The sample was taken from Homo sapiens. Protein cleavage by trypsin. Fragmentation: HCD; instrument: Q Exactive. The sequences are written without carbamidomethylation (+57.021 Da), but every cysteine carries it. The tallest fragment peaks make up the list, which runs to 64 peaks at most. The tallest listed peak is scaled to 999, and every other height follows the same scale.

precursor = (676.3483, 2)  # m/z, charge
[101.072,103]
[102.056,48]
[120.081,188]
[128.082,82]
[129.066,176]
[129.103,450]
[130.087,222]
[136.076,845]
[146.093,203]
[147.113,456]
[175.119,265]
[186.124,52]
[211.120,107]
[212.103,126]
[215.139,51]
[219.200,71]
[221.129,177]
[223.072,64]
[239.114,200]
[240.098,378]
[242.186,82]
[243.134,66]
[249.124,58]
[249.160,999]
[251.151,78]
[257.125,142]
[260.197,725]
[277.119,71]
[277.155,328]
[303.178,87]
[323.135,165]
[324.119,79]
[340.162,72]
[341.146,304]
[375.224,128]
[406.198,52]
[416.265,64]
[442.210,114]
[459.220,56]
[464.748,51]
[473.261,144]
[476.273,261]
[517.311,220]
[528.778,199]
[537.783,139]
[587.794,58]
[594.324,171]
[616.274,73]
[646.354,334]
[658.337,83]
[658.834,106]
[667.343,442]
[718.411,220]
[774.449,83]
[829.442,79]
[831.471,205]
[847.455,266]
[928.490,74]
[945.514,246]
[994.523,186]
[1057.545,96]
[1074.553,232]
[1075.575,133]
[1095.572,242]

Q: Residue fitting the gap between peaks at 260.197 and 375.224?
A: Here the gap is 115.027, a match for aspartate (D) with its residue mass of 115.027.

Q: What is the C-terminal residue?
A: Lysine, written K.

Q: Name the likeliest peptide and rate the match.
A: QQTFEK[GG]TDLK
Certainty: 99%

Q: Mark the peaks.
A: a1 101.072, immonium E 102.056, immonium F 120.081, y1-H2O 129.103, y1-NH3 130.087, y1 147.113, b2-H2O 239.114, b2-NH3 240.098, y2-H2O 242.186, b2 257.125, y2 260.197, b3-H2O 340.162, b3-NH3 341.146, y3 375.224, internal-K[GG]TD 459.220, y4 476.273, b5-H2O 616.274, precursor-H2O++ 667.343, y5 718.411, y6-H2O 829.442, y6 847.455, y7 994.523, y8 1095.572

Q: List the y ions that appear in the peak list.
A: y1, y2, y3, y4, y5, y6, y7 and y8.